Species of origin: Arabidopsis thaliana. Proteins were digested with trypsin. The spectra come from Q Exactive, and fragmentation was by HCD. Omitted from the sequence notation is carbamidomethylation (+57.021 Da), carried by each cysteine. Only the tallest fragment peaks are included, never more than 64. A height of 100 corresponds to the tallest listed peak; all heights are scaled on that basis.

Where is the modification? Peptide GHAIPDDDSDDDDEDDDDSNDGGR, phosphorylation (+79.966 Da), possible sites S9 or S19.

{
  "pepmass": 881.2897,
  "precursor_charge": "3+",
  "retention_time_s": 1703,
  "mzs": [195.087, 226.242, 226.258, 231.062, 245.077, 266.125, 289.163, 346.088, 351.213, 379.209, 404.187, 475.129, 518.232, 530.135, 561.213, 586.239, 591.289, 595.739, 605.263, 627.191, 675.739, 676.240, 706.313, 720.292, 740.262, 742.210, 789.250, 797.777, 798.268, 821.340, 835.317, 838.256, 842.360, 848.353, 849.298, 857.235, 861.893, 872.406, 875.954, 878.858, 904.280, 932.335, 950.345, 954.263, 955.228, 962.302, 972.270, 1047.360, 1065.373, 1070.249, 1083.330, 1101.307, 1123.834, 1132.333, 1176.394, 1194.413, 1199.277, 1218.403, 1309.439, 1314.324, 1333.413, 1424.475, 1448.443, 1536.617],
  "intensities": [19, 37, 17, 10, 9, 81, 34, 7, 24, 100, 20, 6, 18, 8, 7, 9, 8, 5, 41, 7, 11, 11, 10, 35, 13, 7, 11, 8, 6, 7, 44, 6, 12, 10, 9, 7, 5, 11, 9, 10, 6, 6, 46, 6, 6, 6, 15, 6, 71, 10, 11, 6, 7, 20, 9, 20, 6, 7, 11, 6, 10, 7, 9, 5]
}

y8+ at 835.317, y9+ at 950.345 and y10+ at 1065.373 can be explained by S9 but not by S19. The modification resides on S9; written in full, GHAIPDDDS[Phospho]DDDDEDDDDSNDGGR.

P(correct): 0.99
Fragment assignments: 379.21 [b4+], 266.13 [b3+], 1065.37 [y10+], 950.35 [y9+], 835.32 [y8+], 605.26 [y6+], 720.29 [y7+], 289.16 [y3+], 351.21 [a4+], 1194.41 [y11+], 404.19 [y4+], 1132.33 [y20++], 195.09 [b2+], 518.23 [y5+], 740.26 [b14-H3PO4++], 789.25 [b14++], 676.24 [b13-H3PO4++ M+1], 675.74 [b13-H3PO4++], 1309.44 [y12+], 231.06 [internal DD], 706.31 [b7+], 1333.41 [b12+], 1448.44 [b13+], 1176.39 [y11-H2O+], 245.08 [internal DE], 797.78 [b15-H3PO4++], 591.29 [b6+], 346.09 [internal DDD], 1424.48 [y13+], 1218.40 [b11+], 821.34 [b8+], 1047.36 [y10-H2O+], 932.34 [y9-H2O+], 475.13 [internal DDDE], 904.28 [b16++]